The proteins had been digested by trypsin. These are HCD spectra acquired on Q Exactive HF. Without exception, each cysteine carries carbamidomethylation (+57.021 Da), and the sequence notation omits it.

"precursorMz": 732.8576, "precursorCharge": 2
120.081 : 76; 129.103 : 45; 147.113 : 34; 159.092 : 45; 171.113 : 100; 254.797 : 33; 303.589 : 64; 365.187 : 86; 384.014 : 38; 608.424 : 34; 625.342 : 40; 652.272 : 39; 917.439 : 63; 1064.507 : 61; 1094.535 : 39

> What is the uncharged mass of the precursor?
1463.701 Da = 2 × (m/z − 1.00728).

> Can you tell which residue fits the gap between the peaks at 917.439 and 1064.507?
A residue mass of 147.068, that of phenylalanine (F), matches the observed gap of 147.068.

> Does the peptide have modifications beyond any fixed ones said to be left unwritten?
No reportable modification.

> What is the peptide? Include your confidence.
IGETFYEFISMK (0.99)

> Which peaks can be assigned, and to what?
171.11 b2, 365.19 y3, 120.08 imm F, 917.44 y7, 1064.51 y8, 129.10 y1-H2O, 625.34 y5, 147.11 y1

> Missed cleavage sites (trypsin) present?
There are none.

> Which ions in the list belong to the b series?
b2.

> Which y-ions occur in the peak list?
y1, y3, y5, y7 and y8.